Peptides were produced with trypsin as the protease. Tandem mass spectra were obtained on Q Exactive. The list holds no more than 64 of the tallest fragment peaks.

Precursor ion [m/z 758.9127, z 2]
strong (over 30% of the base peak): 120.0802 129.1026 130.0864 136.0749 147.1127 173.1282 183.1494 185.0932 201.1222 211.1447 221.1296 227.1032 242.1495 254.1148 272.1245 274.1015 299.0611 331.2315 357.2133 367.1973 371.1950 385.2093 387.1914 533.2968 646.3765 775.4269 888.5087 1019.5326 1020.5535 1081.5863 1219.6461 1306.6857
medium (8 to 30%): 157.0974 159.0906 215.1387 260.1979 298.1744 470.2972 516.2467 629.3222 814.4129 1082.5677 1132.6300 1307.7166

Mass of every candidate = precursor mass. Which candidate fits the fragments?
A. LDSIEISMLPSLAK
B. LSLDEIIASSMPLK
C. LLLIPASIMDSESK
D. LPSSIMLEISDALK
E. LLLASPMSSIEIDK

LPSSIMLEISDALK, choice D.

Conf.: 0.99
Identified fragments:
y1-H2O 129.1026
y1-NH3 130.0864
y1 147.1127
int(PS-CO) 157.0974
int(SI-CO) 173.1282
a2 183.1494
int(PS) 185.0932
int(SI) 201.1222
b2 211.1447
int(PSS-H2O) 254.1148
y2 260.1979
int(PSS) 272.1245
int(SDA) 274.1015
b3 298.1744
y3 331.2315
a4 357.2133
b4-H2O 367.1973
b4 385.2093
int(PSSIM) 516.2467
y5 533.2968
b6 629.3222
y6 646.3765
y7 775.4269
y8 888.5087
y9 1019.5326
y10 1132.6300
y11 1219.6461
y12 1306.6857